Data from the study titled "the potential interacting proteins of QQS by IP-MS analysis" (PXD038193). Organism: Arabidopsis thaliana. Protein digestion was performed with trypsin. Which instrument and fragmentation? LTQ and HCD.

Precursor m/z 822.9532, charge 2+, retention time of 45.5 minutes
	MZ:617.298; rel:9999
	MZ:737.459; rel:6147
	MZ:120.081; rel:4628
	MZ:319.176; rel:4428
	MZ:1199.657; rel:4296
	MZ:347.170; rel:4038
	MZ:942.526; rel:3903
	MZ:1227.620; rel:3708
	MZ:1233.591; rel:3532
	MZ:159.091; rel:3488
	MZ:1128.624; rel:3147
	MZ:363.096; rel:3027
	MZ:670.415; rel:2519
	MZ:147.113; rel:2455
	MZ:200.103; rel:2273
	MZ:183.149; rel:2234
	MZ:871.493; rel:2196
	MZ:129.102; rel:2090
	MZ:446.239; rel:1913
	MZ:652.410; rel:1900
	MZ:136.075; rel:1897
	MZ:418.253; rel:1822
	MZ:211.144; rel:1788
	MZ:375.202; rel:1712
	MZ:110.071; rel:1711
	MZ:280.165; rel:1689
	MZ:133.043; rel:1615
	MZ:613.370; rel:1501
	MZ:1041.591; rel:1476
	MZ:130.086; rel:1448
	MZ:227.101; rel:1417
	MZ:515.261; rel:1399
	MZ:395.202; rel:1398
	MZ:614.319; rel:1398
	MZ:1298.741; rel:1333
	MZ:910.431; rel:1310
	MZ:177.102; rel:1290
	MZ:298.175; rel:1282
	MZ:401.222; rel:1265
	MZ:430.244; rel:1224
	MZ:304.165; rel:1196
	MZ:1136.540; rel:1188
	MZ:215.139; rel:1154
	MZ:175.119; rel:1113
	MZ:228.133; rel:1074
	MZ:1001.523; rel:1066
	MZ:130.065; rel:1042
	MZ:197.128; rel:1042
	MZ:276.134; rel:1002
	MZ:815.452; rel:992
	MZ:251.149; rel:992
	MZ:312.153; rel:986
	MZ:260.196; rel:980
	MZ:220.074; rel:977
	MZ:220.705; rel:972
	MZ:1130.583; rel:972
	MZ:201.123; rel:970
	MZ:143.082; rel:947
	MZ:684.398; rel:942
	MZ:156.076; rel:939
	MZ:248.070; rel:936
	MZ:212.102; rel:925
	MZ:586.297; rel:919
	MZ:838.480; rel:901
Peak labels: 120.081 is F immonium | 129.102 is y(1)-H2O | 130.086 is y(1)-NH3 | 143.082 is b(2) | 147.113 is y(1) | 200.103 is b(3) | 260.196 is y(2) | 276.134 is AGF internal | 304.165 is GFV internal | 312.153 is PVD internal | 319.176 is a(4) | 347.170 is b(4) | 375.202 is AGFV internal | 446.239 is b(5) | 586.297 is b(7)-H2O | 652.410 is y(6)-H2O | 670.415 is y(6) | 871.493 is y(8) | 942.526 is y(9) | 1041.591 is y(10) | 1128.624 is y(11) | 1199.657 is y(12) | 1298.741 is y(13)
First choice: AAGFVASVASNPVDVIK - 99%
PTMs: none
Chemical formula: C74H121N19O23
Monoisotopic mass: 1643.8883 Da
Share of listed intensity explained: 41%
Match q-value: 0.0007